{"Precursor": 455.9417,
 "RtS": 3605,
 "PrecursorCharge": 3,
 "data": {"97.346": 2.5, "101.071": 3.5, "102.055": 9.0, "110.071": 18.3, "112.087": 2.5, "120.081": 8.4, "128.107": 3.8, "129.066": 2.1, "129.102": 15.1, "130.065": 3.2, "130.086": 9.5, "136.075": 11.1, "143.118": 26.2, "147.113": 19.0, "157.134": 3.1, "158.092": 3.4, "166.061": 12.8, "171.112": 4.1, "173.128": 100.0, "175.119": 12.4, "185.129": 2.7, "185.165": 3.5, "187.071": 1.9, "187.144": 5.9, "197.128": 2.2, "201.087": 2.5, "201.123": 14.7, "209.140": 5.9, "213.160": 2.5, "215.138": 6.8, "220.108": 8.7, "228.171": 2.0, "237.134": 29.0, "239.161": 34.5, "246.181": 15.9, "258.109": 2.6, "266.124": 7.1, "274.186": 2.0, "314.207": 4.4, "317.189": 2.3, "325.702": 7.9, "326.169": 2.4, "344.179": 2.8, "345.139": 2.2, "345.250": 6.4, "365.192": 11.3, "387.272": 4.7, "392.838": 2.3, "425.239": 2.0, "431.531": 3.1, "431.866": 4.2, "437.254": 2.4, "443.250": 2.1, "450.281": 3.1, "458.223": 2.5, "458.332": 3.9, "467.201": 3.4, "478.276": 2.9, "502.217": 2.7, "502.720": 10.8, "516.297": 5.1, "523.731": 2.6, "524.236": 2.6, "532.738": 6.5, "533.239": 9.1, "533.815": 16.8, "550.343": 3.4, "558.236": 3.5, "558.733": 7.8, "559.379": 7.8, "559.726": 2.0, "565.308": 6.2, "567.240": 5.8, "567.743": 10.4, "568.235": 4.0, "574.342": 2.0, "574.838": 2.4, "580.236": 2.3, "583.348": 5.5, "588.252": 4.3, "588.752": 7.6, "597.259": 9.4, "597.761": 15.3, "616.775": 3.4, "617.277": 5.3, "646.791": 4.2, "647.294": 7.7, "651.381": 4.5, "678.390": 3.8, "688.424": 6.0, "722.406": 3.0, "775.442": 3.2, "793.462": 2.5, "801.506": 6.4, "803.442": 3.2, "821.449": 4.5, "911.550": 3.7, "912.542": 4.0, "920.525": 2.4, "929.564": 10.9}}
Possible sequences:
* SLVHQIETLVVK [very high]
Mods: none | Bonds covered: 10 of 11 | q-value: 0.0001 | Protein: HEPN domain-containing protein (Moth_1393, Q2RIN3) | Protein positions: 118-129 | Protein's organism: Moorella thermoacetica | Order not fixed by the main ion series: S1-L2
Peak identities: immonium Q (101.071), immonium E (102.055), immonium H (110.071), y1-H2O (129.102), y1-NH3 (130.086), y1 (147.113), y3++ (173.128), b2 (201.123), y2-H2O (228.171), y2 (246.181), int TLV (314.207), int IET-H2O (326.169), int IET (344.179), y3 (345.250), int VHQ (365.192), b4 (437.254), int ETLV (443.250), y4 (458.332), int LVHQ (478.276), y9++ (533.815), y5 (559.379), b5 (565.308), y10-H2O++ (574.342), y10-NH3++ (574.838), y10++ (583.348), b6 (678.390), y6 (688.424), y7 (801.506), y8-H2O (911.550), y8-NH3 (912.542), y8 (929.564)

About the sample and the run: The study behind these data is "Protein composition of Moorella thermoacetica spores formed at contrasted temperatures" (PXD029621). Sample organism: Moorella thermoacetica ATCC 39073. Recorded for this sample: strain: ATCC 39073; material: spores; treatment: sporulation at 55 °C; medium: meat liver agar; extract: total spore protein extract. Digest: trypsin. Fragmentation by HCD; spectra measured on Exactive Plus.